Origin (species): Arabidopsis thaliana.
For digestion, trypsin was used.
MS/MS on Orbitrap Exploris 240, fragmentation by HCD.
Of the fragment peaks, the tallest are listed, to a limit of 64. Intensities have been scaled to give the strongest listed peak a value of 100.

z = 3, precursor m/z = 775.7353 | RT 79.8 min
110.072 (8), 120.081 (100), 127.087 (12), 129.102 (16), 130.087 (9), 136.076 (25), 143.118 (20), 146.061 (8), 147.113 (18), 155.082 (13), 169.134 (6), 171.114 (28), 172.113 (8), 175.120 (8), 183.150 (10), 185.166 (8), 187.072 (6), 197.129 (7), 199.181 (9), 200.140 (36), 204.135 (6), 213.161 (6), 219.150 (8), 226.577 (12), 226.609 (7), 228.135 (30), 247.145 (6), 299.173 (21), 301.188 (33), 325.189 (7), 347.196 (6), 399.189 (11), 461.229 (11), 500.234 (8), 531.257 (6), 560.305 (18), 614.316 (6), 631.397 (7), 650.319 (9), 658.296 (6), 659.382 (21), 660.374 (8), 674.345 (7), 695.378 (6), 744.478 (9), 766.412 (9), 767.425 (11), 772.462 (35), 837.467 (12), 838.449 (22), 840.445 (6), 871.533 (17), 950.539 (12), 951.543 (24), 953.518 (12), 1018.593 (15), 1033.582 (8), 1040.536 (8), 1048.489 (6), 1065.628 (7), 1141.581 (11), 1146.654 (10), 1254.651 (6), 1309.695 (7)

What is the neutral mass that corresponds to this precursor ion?
2324.184 Da = 3 × (m/z − 1.00728).

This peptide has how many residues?
It has 22 residues.

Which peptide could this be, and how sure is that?
NLASYTPSVDMGAFVIVVNAEK (confident, 99%)

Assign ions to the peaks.
mz,ion
120.081,imm. F
129.102,y1-H2O
130.087,y1-NH3
136.076,imm. Y
147.113,y1
185.166,int. VI-CO
200.140,a2
213.161,int. VI
219.150,int. FV-CO
228.135,b2
247.145,int. FV
299.173,b3
347.196,y3
399.189,int. PSVD
461.229,y4
531.257,b5-H2O
560.305,y5
650.319,b6
659.382,y6
772.462,y7
838.449,y16^2+
871.533,y8
1018.593,y9
1040.536,y20-H2O^2+
1048.489,b10
1146.654,y11